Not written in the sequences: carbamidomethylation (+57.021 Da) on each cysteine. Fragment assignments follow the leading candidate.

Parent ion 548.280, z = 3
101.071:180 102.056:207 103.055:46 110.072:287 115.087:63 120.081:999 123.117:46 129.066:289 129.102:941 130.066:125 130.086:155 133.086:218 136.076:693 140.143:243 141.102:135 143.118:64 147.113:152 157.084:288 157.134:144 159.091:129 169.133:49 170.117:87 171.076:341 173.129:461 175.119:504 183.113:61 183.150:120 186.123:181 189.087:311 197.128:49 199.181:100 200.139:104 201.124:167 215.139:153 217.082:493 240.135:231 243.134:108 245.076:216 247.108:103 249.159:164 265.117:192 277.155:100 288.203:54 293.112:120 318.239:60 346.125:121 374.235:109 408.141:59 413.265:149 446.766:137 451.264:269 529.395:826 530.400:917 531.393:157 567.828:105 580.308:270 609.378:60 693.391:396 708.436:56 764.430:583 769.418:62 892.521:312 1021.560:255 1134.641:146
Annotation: [(102.056, "immonium E"), (136.076, "immonium Y"), (175.119, "y1"), (189.087, "a2"), (217.082, "b2"), (288.203, "y2"), (346.125, "b3"), (408.141, "int DEY"), (446.766, "y7++"), (451.264, "y3"), (567.828, "y9++"), (580.308, "y4"), (693.391, "y5"), (764.430, "y6"), (892.521, "y7"), (1021.560, "y8"), (1134.641, "y9")]
Sequence: TDEYLEKALEYLR
Est. probability: 99%
PTMs: none | Chemical formula: C74H115N17O25 | Monoisotopic mass: 1641.8250 Da | Matched intensity: 33% | Backbone bonds with an ion: 11 of 12 | Protein: Sphingomyelin phosphodiesterase 4 (SMPD4, Q9NXE4) | Position in protein: 654-666 | Protein's organism: Homo sapiens | Order taken from the database: T1-D2

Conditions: Sample species: Homo sapiens. Recorded for this sample: material: peripheral blood mononuclear cells; treatment: untreated control; extract: nuclear proteins; method: Q Exactive LC-MS/MS. Proteolysis was carried out with trypsin. Fragmentation used: HCD.